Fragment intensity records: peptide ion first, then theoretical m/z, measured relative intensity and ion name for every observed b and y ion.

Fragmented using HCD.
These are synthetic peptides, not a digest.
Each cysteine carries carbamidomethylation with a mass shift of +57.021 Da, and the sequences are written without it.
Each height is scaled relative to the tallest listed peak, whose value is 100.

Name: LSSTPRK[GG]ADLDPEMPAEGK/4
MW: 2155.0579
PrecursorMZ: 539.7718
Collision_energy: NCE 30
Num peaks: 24
147.113 6 y1
201.123 16 b2
204.134 11 y2
251.137 29 y5++
316.657 3 y6++
333.177 8 y3
389.203 2 b4
404.214 12 y4
429.705 25 y8++
465.912 2 b12+++
501.267 100 y5
535.783 3 b9++
592.325 2 b10++
632.307 30 y6
649.839 18 b11++
681.665 3 y18+++
698.365 4 b12++
761.350 7 y7
762.886 29 b13++
828.406 3 b14++
858.403 18 y8
884.438 4 y15++
1070.559 2 b9
1298.670 7 b11

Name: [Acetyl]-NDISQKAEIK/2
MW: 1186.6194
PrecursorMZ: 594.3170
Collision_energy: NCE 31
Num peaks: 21
147.113 57 y1
260.197 74 y2
272.088 89 b2
364.682 2 b6++
385.172 36 b3
389.239 10 y3
402.235 20 y7++
458.777 34 y8++
460.277 28 y4
472.204 13 b4
516.290 34 y9++
588.372 21 y5
600.262 2 b5
716.430 14 y6
728.357 1 b6
799.394 11 b7
803.462 100 y7
916.546 10 y8
928.437 34 b8
1031.573 10 y9
1041.521 5 b9

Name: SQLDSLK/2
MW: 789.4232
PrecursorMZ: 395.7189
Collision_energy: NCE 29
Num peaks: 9
147.113 38 y1
216.098 49 b2
260.197 17 y2
329.182 2 b3
347.229 33 y3
352.203 1 y6++
462.256 32 y4
575.340 100 y5
703.398 4 y6

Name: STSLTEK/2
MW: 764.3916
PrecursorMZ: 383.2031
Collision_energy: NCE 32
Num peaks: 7
147.113 39 y1
189.087 32 b2
276.155 29 y2
377.203 74 y3
490.287 25 y4
577.319 100 y5
678.367 12 y6

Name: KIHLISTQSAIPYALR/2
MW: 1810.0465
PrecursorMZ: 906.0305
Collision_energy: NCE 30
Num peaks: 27
175.119 13 y1
242.186 2 b2
288.203 4 y2
359.240 4 y3
379.245 27 b3
492.329 37 b4
522.303 2 y4
605.413 38 b5
619.356 67 y5
692.445 9 b6
732.440 11 y6
785.441 80 y14++
793.493 5 b7
803.477 11 y7
841.983 9 y15++
890.509 23 y8
921.552 8 b8
1008.584 3 b9
1018.568 19 y9
1079.621 9 b10
1119.616 25 y10
1192.705 24 b11
1206.648 100 y11
1319.732 74 y12
1432.816 37 y13
1569.875 5 y14
1636.942 1 b15

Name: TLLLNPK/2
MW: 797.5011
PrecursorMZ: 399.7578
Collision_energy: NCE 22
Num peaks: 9
215.139 36 b2
244.166 8 y2
292.692 2 y5++
328.223 3 b3
349.234 3 y6++
358.208 5 y3
471.293 18 y4
584.377 100 y5
697.461 5 y6

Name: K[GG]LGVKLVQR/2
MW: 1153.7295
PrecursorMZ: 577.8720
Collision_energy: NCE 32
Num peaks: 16
175.119 11 y1
303.178 7 y2
356.229 11 b2
400.261 6 y7++
402.246 9 y3
413.251 6 b3
456.803 9 y8++
512.319 8 b4
515.330 14 y4
643.425 29 y5
742.493 10 y6
753.498 3 b6
799.515 100 y7
852.567 4 b7
912.599 22 y8
980.625 3 b8

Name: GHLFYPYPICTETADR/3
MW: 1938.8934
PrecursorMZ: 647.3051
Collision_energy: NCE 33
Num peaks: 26
175.119 23 y1
181.095 2 y3++
195.088 14 b2
290.146 2 y2
308.172 22 b3
309.655 1 b5++
358.182 34 b6++
361.183 7 y3
426.679 6 y7++
439.713 6 b7++
455.240 19 b4
462.231 20 y4
488.240 7 b8++
531.748 33 y9++
591.273 18 y5
613.280 1 y10++
618.303 87 b5
692.321 37 y6
715.356 19 b6
743.338 7 y12++
852.352 100 y7
878.420 52 b7
965.436 23 y8
1062.488 53 y9
1088.556 3 b9
1225.552 1 y10

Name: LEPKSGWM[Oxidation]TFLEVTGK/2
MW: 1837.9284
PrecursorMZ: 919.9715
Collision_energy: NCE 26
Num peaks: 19
204.134 2 y2
243.134 3 b2
305.182 5 y3
404.250 2 y4
533.293 2 y5
555.314 1 b5
646.377 1 y6
718.350 1 b12++
798.908 100 y14++
863.429 2 y15++
894.493 1 y8
1041.529 2 y9
1193.566 2 b10
1227.608 1 y10
1284.629 4 y11
1371.661 8 y12
1435.693 1 b12
1534.761 2 b13
1596.809 2 y14